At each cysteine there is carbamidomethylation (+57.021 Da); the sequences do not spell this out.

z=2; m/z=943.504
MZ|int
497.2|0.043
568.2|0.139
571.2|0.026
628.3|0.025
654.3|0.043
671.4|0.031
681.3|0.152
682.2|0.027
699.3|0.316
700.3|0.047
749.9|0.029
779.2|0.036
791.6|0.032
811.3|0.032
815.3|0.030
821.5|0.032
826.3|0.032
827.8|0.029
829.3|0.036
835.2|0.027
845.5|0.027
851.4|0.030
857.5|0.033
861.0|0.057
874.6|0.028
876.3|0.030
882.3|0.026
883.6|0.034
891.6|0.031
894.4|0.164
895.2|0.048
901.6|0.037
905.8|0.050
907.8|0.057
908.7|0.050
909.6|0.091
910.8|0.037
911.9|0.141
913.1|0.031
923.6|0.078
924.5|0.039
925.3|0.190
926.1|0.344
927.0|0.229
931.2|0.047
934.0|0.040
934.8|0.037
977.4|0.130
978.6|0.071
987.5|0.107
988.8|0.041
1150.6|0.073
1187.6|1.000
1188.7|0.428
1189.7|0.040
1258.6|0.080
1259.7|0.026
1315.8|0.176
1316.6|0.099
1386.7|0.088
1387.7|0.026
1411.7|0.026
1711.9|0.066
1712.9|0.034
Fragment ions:
b6: 571.2
b7: 628.3
a8: 671.4
b8-H2O: 681.3
b8-H2O+i: 682.2
b8: 699.3
y17²⁺: 851.4
b10-H2O: 891.6
b10: 909.6
b10+i: 910.8
y9: 977.4
y11: 1187.6
y11+i: 1188.7
y12: 1258.6
y12+i: 1259.7
y13: 1315.8
y13+i: 1316.6
y14: 1386.7
y14+i: 1387.7
b18: 1711.9
b18+i: 1712.9
Suggested sequence: ALSEVAGAPLPYDSVAAVR (90%)
Modified residues: none
Elemental formula: C84H136N22O27
Bond coverage: 7 of 18
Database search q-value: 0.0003
Precursor neutral mass: 1884.993 Da

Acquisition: Proteins were subjected to digestion with trypsin. Fragmented using CID. Fragment masses are of low resolution, good to about 0.5 m/z.